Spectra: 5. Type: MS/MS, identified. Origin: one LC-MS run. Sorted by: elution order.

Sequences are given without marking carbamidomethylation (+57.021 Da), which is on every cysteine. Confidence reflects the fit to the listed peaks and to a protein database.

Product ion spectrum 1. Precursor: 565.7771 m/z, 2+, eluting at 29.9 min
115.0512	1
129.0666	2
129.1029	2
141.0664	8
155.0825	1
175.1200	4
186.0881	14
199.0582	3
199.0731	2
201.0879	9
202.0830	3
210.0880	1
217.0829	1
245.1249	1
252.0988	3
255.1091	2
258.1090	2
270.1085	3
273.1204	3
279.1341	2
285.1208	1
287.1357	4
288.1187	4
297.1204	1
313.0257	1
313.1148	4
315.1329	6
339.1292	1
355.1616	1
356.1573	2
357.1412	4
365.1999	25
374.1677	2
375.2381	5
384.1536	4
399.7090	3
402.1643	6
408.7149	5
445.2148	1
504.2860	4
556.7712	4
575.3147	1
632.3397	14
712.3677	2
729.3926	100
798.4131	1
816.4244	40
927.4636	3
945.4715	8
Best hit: GGAESPGAESLR 99%
Protein match: Transmembrane protein 79 (TMEM79, Q9BSE2); Neutral mass: 1129.540 Da; Stretches of unproven order: S10-L11
Peak identities: y1 175.1200, y3 375.2381, y4 504.2860, y5 575.3147, y6 632.3397, y7 729.3926, y7++ 365.1999, y8 816.4244, y8++ 408.7149, y9 945.4715, b2 115.0512, b3 186.0881, b4 315.1329, b5 402.1643, y7-NH3 712.3677, y8-H2O 798.4131, y8-H2O++ 399.7090, y9-H2O 927.4636, b4-H2O 297.1204, b5-H2O 384.1536, a4 287.1357, a5 374.1677, parent-H2O++ 556.7712, int GA 129.0666, int PG 155.0825, int ES-H2O 199.0731, int AE 201.0879, int ES 217.0829, int GAE 258.1090, int AES-H2O 270.1085, int AES 288.1187, int PGAE 355.1616

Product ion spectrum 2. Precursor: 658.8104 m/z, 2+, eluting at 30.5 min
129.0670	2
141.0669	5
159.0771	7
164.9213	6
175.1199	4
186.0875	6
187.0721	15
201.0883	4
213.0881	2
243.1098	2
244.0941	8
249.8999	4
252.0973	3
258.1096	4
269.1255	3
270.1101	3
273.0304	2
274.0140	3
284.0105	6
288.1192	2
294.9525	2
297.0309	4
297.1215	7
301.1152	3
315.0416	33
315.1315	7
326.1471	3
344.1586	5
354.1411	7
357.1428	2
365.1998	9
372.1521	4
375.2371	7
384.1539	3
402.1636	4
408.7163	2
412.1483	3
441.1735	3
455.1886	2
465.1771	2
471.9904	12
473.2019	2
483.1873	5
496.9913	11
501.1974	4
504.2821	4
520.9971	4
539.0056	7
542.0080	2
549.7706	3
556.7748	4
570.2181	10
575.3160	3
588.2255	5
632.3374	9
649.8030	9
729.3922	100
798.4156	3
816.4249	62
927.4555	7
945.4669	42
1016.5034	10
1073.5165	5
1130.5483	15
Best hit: GEGGAESPGAESLR 99%
Protein match: Transmembrane protein 79 (TMEM79, Q9BSE2); Neutral mass: 1315.606 Da; Stretches of unproven order: G1-E2, S12-L13
Peak identities: y1 175.1199, y3 375.2371, y4 504.2821, y5 575.3160, y6 632.3374, y7 729.3922, y7++ 365.1998, y8 816.4249, y8++ 408.7163, y9 945.4669, y10 1016.5034, y12 1130.5483, b2 187.0721, b3 244.0941, b4 301.1152, b5 372.1521, b6 501.1974, b7 588.2255, y8-H2O 798.4156, y9-H2O 927.4555, y12-H2O++ 556.7748, b5-H2O 354.1411, b6-H2O 483.1873, b7-H2O 570.2181, a2 159.0771, a5 344.1586, a6 473.2019, parent-H2O++ 649.8030, int GA 129.0670, int GGA 186.0875, int AE 201.0883, int GAE 258.1096, int AES-H2O 270.1101, int AES 288.1192, int EGGA 315.1315

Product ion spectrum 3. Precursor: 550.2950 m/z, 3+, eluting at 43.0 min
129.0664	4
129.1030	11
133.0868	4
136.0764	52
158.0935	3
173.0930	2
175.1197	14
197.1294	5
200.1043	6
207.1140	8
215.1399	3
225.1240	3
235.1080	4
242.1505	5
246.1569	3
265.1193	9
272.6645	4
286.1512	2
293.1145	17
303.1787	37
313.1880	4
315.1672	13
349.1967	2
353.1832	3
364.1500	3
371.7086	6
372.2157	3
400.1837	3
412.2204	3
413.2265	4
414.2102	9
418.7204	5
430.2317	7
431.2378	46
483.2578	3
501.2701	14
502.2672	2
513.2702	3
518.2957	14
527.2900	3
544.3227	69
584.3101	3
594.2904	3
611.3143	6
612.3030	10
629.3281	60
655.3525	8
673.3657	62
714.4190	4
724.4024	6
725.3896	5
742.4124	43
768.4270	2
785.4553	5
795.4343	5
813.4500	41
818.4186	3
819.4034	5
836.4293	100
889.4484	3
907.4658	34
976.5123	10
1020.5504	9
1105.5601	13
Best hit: KTAEAQLAYELQGAR 99%
Protein match: Flotillin-2 (FLOT2, Q14254); Neutral mass: 1647.863 Da; Stretches of unproven order: K1-E4
Peak identities: y1 175.1197, y2 246.1569, y3 303.1787, y4 431.2378, y5 544.3227, y5++ 272.6645, y6 673.3657, y7 836.4293, y7++ 418.7204, y8 907.4658, y9 1020.5504, b4 430.2317, b5 501.2701, b6 629.3281, b6++ 315.1672, b7 742.4124, b7++ 371.7086, b8 813.4500, b9 976.5123, b10 1105.5601, y1-NH3 158.0935, y3-NH3 286.1512, y4-H2O 413.2265, y4-NH3 414.2102, y5-NH3 527.2900, y6-H2O 655.3525, y7-H2O 818.4186, y7-NH3 819.4034, y8-H2O 889.4484, y9-NH3++ 502.2672, b4-H2O 412.2204, b5-H2O 483.2578, b6-H2O 611.3143, b6-NH3 612.3030, b7-H2O 724.4024, b7-NH3 725.3896, b8-H2O 795.4343, a7 714.4190, a8 785.4553, int GA 129.0664, int TA 173.0930, int AQ 200.1043, int AY-CO 207.1140, int AY 235.1080, int QL 242.1505, int YE-CO 265.1193, int YE 293.1145, int AQL 313.1880, int AYE 364.1500, int AEAQ 400.1837, imm(Y) 136.0764

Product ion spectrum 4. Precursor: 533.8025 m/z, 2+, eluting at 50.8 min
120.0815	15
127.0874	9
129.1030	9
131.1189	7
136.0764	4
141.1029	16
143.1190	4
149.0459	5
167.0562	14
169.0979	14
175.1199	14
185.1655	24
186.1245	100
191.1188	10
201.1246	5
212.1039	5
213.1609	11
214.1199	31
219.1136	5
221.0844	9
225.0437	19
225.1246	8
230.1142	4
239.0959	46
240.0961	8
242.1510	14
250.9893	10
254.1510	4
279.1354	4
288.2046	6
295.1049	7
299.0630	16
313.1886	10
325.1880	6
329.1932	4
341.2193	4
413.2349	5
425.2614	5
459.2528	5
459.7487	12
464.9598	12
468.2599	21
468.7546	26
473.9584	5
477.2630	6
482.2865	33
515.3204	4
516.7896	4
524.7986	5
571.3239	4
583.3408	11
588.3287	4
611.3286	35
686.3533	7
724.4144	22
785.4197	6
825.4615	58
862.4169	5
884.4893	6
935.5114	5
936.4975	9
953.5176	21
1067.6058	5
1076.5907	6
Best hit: LQTLEGHLR 90%
Protein match: Flotillin-2 (FLOT2, Q14254); Neutral mass: 1065.590 Da; Stretches of unproven order: none
Peak identities: y1 175.1199, y2 288.2046, y3 425.2614, y4 482.2865, y5 611.3286, y6 724.4144, y7 825.4615, y7++ 413.2349, y8 953.5176, y8++ 477.2630, b2 242.1510, y8-H2O 935.5114, y8-NH3 936.4975, y8-H2O++ 468.2599, y8-NH3++ 468.7546, b2-NH3 225.1246, b3-H2O 325.1880, parent-H2O++ 524.7986

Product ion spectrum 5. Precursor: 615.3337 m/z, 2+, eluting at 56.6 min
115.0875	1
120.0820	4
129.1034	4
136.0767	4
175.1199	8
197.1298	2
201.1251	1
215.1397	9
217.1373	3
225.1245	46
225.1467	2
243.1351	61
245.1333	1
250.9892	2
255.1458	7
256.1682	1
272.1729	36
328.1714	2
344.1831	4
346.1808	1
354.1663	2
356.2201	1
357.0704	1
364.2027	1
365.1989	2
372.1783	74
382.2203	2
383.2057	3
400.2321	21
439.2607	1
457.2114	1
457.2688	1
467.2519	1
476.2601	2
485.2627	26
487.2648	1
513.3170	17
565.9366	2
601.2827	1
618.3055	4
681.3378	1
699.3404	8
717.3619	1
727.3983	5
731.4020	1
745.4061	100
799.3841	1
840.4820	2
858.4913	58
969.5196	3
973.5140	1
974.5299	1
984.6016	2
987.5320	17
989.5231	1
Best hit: (+42.01)-SLEIMTLQPR 99%
Protein match: Flotillin-2 (FLOT2, Q14254); Neutral mass: 1228.653 Da; Stretches of unproven order: S1-L2, M5-T6
Peak identities: y1 175.1199, y2 272.1729, y3 400.2321, y4 513.3170, y6 745.4061, y7 858.4913, y8 987.5320, b2 243.1351, b3 372.1783, b4 485.2627, y2-NH3 255.1458, y3-H2O 382.2203, y3-NH3 383.2057, y6-H2O 727.3983, y6-H2O++ 364.2027, y7-H2O 840.4820, y8-H2O 969.5196, b2-H2O 225.1245, b3-H2O 354.1663, b4-H2O 467.2519, b6-H2O 699.3404, a2 215.1397, a3 344.1831, a4 457.2688, int IM-CO 217.1373, int IM 245.1333, int IMT-H2O 328.1714, int IMT 346.1808, int LEI 356.2201

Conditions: The biological source of the sample is Homo sapiens. The experiment used HCD for fragmentation.